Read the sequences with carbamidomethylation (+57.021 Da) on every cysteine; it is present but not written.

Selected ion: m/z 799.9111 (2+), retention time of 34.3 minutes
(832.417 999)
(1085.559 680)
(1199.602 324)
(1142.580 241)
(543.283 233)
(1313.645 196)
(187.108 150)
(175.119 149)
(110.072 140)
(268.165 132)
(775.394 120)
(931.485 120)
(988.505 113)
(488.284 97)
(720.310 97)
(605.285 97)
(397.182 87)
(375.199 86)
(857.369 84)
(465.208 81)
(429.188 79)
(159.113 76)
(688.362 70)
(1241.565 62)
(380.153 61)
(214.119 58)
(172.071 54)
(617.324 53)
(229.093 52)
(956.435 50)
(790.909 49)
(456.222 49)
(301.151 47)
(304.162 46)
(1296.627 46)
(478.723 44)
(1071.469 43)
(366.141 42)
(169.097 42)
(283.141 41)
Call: VSVNGGPGVGSAELAER
Confidence: 99%
Chemical formula: C66H111N21O25
Theoretical neutral mass: 1597.8060 Da
Explained intensity: 81%
Bonds covered: 15 of 16
Neutral mass: 1597.808 Da
Matched peaks: y8 832.417; y11 1085.559; y13 1199.602; y12 1142.580; y11 2+ 543.283; y14 1313.645; b2 187.108; y1 175.119; b3-H2O 268.165; y7 775.394; y9 931.485; y10 988.505; y4 488.284; y3 375.199; a2 159.113; y6 688.362; internal VN 214.119; internal NG 172.071; y5 617.324; internal NGG 229.093; prec-H2O 2+ 790.909; internal SVN 301.151; y2 304.162; y14-NH3 1296.627; b2-H2O 169.097; internal SVN-H2O 283.141

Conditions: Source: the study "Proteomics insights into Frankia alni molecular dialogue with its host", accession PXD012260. Derived from Frankia alni ACN14a. Conditions of this sample: strain: ACN14a. Proteins were digested with trypsin. The instrument in this experiment was Q Exactive.